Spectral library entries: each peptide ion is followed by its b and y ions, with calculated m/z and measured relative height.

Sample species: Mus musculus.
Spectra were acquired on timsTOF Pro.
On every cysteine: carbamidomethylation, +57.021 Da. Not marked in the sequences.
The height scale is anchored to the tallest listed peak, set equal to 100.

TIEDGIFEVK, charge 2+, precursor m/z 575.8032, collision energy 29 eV
```text
344.182=19 = b3
459.209=24 = b4
522.292=18 = y4
692.398=28 = y6
807.425=23 = y7
936.467=100 = y8
1049.551=19 = y9
```

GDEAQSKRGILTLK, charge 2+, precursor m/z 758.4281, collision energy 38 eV
```text
302.098=100 = b3
361.245=37 = y3
373.135=68 = b4
474.329=24 = y4
501.194=64 = b5
588.226=12 = b6
644.434=11 = y6
800.535=35 = y7
928.630=30 = y8
929.444=65 = b9
1015.662=57 = y9
1042.528=24 = b10
```

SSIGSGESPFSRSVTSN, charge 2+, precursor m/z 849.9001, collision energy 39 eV
```text
321.140=79 = y3
345.177=85 = b4
432.209=100 = b5
507.241=77 = y5
618.273=55 = b7
663.342=77 = y6
705.305=49 = b8
750.374=11 = y7
949.426=49 = b10
994.495=56 = y9
1036.458=54 = b11
1081.527=86 = y10
```

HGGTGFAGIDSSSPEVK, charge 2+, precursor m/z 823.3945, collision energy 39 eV
```text
410.178=100 = b5
557.247=16 = b6
628.284=39 = b7
798.389=71 = b9
961.484=15 = y9
1018.505=41 = y10
```